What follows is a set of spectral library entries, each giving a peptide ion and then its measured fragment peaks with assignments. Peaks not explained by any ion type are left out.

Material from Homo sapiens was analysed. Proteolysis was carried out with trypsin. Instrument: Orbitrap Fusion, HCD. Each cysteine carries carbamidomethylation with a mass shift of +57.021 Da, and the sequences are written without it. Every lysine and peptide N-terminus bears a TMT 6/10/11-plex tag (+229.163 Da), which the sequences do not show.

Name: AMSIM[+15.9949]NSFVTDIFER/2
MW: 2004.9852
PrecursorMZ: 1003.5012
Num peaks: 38
120.081 2 imm. F
175.119 8 y1
230.170 9 intact tag
273.212 4 a1
301.207 8 b1
404.252 2 a2
432.247 7 b2
434.203 2 y3-NH3
451.230 2 y3
491.282 2 a3
519.280 9 b3
564.314 17 y4
604.369 12 a4
632.365 7 b4
679.342 2 y5
715.400 2 b5-CH4SO
779.401 2 b5
780.391 3 y6
829.444 2 b6-CH4SO
879.456 2 y7
893.441 1 b6
916.476 2 b7-CH4SO
971.501 100 precursor-CH4SO++
980.474 2 b7
994.499 1 precursor-H2O++
994.984 2 precursor-NH3++
1026.524 3 y8
1063.543 2 b8-CH4SO
1113.554 3 y9
1162.615 2 b9-CH4SO
1226.609 1 b9
1227.601 4 y10
1310.637 8 b10-NH3
1378.687 8 b11-CH4SO
1423.717 3 y12-CH4SO
1442.684 3 b11
1510.755 5 y13-CH4SO
1641.795 4 y14-CH4SO
Confidence in the match: secure, 99%